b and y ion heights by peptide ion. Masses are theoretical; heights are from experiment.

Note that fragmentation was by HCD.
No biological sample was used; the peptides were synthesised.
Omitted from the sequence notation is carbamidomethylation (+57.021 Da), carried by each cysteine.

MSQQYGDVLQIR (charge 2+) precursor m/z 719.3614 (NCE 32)
175.119 22 y1
219.080 9 b2
288.203 17 y2
347.138 12 b3
416.262 26 y3
475.197 15 b4
482.267 2 y8^2
529.346 32 y4
546.296 1 y9^2
628.414 47 y5
638.260 4 b5
653.841 1 y11^2
695.282 1 b6
743.441 16 y6
800.462 100 y7
810.309 1 b7
909.377 1 b8
963.526 84 y8
1022.461 1 b9
1091.584 38 y9
1150.520 1 b10
1219.643 4 y10
1306.675 5 y11

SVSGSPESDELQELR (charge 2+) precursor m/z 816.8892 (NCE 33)
175.119 12 y1
187.108 35 b2
274.140 8 b3
288.203 17 y2
331.161 4 b4
417.246 10 y3
418.193 7 b5
515.246 1 b6
545.304 13 y4
559.770 1 y9^2
608.296 75 y10^2
644.289 1 b7
651.812 7 y11^2
658.388 13 y5
723.839 2 y13^2
787.431 17 y6
902.458 12 y7
989.490 37 y8
1088.474 1 b11
1118.532 15 y9
1215.585 100 y10
1302.617 8 y11
1359.639 12 y12
1446.671 20 y13

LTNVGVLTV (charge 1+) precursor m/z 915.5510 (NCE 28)
215.139 22 b2
219.134 28 y2
329.182 70 b3
428.250 34 b4
485.272 28 b5
584.340 100 b6
587.376 21 y6
697.424 81 b7
798.472 42 b8

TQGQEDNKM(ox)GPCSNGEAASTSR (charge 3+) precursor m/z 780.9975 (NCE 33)
230.114 98 b2
287.135 18 b3
450.231 13 y4
521.268 27 y5
592.305 52 y6
618.767 14 y12^2
647.278 11 y13^2
721.348 22 y7
778.369 44 y8
784.843 18 y15^2
841.865 23 y16^2
892.412 20 y9
899.378 19 y17^2
963.899 24 y18^2
979.444 39 y10
1048.436 28 b9
1056.439 100 y20^2
1236.527 9 y12
1293.549 32 y13

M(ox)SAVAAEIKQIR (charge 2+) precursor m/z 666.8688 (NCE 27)
175.119 9 y1
235.075 45 b2
288.203 4 y2
306.112 47 b3
405.180 29 b4
416.262 13 y3
429.264 2 y7^2
464.782 8 y8^2
476.217 11 b5
514.317 11 y9^2
544.357 18 y4
547.254 4 b6
549.835 19 y10^2
593.351 5 y11^2
657.441 18 y5
676.297 6 b7
786.483 26 y6
789.381 4 b8
857.520 54 y7
917.476 1 b9
928.557 100 y8
1027.626 45 y9
1045.535 2 b10
1098.663 15 y10
1158.619 3 b11
1185.695 4 y11

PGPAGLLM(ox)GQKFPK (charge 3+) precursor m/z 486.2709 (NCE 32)
147.113 71 y1
155.081 61 b2
244.166 100 y2
323.171 12 b4
380.193 22 b5
391.234 20 y3
482.768 9 y8^2
493.277 47 b6
567.821 19 y10^2
603.339 20 y11^2
606.361 21 b7
651.866 20 y12^2
680.376 36 y13^2
704.409 40 y6
851.444 18 y7
964.528 15 y8

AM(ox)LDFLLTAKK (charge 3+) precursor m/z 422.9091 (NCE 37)
147.113 34 y1
219.080 64 b2
224.150 6 y4^2
275.208 64 y2
280.692 2 y5^2
332.164 14 b3
337.234 1 y6^2
346.245 43 y3
410.768 1 y7^2
447.191 35 b4
447.293 100 y4
468.282 1 y8^2
560.377 54 y5
594.259 15 b5
673.461 12 y6
707.343 2 b6
820.529 8 y7
935.556 7 y8

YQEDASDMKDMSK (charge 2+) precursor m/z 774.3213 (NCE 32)
147.113 19 y1
234.145 21 y2
292.129 95 b2
365.185 15 y3
421.172 8 b3
480.212 25 y4
536.199 5 b4
564.239 4 y10^2
608.307 22 y5
692.790 15 y12^2
739.348 35 y6
854.375 24 y7
941.407 48 y8
1012.444 47 y9
1127.471 52 y10
1183.457 5 b10
1256.513 100 y11

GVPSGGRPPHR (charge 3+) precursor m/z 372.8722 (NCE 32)
157.097 16 b2
175.119 55 y1
388.717 29 y7^2
432.233 100 y8^2
471.749 6 b10^2
480.760 33 y9^2
506.283 24 y4

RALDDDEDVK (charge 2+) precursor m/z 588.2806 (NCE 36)
147.113 31 y1
228.146 1 b2
246.181 32 y2
341.230 3 b3
361.208 3 y3
456.257 15 b4
490.251 4 y4
571.283 15 b5
605.278 2 y5
686.310 26 b6
720.305 1 y6
815.353 12 b7
930.380 100 b8
948.416 1 y8
1019.453 1 y9
1029.448 6 b9